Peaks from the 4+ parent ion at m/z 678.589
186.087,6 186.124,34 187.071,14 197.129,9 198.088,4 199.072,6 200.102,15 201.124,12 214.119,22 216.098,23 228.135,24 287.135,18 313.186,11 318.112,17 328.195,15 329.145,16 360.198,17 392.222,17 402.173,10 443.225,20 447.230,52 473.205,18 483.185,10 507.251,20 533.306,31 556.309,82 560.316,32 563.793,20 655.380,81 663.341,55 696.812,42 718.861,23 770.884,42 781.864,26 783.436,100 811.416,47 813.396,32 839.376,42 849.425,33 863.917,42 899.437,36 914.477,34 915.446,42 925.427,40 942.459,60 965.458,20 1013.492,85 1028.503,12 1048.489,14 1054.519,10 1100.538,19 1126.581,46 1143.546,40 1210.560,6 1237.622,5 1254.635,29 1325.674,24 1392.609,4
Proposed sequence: KENALVQMADASQAQLAMNHLSGQR, probability 99%
Intensity explained: 71%
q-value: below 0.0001
Organism: Mus musculus
Neutral mass: 2710.327 Da
Fragment ions:
186.087,6(NA internal) 186.124,34(?) 187.071,14(AD internal) 197.129,9(?) 198.088,4(SQ-H2O internal) 199.072,6(?) 200.102,15(QA internal) 201.124,12(LS internal) 214.119,22(?) 216.098,23(SQ internal) 228.135,24(VQ internal) 287.135,18(ASQ internal) 313.186,11(AQL internal) 318.112,17(MAD internal) 328.195,15(b6++) 329.145,16(?) 360.198,17(y3) 392.222,17(b7++) 402.173,10(?) 443.225,20(b4) 447.230,52(y4) 473.205,18(?) 483.185,10(?) 507.251,20(y9++) 533.306,31(?) 556.309,82(b5) 560.316,32(y5) 563.793,20(y10++) 655.380,81(b6) 663.341,55(y12++) 696.812,42(?) 718.861,23(y13-NH3++) 770.884,42(y14++) 781.864,26(?) 783.436,100(b7) 811.416,47(y7) 813.396,32(?) 839.376,42(?) 849.425,33(?) 863.917,42(y16++) 899.437,36(y17++) 914.477,34(b8) 915.446,42(?) 925.427,40(y8-NH3) 942.459,60(y8) 965.458,20(?) 1013.492,85(y9) 1028.503,12(?) 1048.489,14(?) 1054.519,10(?) 1100.538,19(b10) 1126.581,46(y10) 1143.546,40(?) 1210.560,6(?) 1237.622,5(?) 1254.635,29(y11) 1325.674,24(y12) 1392.609,4(?)
Probably mixed in: SEHEISEIIDGLSEQENNEKQMR (4+, m/z 679.57): 483.185 b4, 1048.489 y8, 1210.560 b11, 1392.609 y11

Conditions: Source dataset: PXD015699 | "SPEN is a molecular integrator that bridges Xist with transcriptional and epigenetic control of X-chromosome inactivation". This one is from Mus musculus. Conditions of this sample: material: nuclear extract; extract: GFP-trap immunoprecipitate. Protease: trypsin. Recorded with HCD fragmentation (instrument: Q Exactive HF-X).